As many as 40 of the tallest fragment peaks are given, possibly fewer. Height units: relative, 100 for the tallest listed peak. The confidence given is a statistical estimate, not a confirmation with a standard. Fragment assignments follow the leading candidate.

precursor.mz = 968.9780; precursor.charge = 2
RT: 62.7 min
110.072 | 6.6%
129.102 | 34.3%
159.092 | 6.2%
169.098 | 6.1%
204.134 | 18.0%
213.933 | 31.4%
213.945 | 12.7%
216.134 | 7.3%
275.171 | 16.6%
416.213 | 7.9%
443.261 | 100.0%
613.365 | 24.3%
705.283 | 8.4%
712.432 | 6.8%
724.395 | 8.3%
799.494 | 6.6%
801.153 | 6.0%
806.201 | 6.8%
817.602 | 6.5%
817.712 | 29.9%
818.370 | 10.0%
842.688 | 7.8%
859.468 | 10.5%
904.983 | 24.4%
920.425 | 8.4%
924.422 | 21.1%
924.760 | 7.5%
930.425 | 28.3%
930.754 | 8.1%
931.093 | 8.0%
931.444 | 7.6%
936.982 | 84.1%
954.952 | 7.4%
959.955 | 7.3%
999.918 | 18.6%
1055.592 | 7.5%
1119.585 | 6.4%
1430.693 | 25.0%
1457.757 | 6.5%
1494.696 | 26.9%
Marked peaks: 204.134 -> y2 | 275.171 -> y3 | 443.261 -> y5 | 613.365 -> y7 | 712.432 -> y8 | 859.468 -> y9 | 1119.585 -> y11 | 216.134 -> b2 | 416.213 -> b4 | 705.283 -> b6 | 818.370 -> b7 | 931.444 -> b8 | 1494.696 -> b13 | 129.102 -> y1-H2O | 1055.592 -> y11-CH4SO | 1430.693 -> b13-CH4SO | 936.982 -> precursor-CH4SO++
Ranking:
#1 SKAEC(cam)EILM(ox)M(ox)VGLPAAGK: firm
PTMs: carbamidomethylation on C5, oxidation on M9 and oxidation on M10
Monoisotopic mass: 1935.9468 Da
Precursor error: -2.8 ppm
Explained intensity: 59%
Precursor neutral mass: 1935.941 Da

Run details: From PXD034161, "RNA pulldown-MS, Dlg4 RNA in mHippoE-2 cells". The biological material was derived from Mus musculus. Sample details: strain: mHippoE-2; material: hippocampal cell line lysate; extract: RNA pulldown, streptavidin-agarose, biotin elution. Digestion enzyme: trypsin. What were the spectra measured on? Q Exactive HF.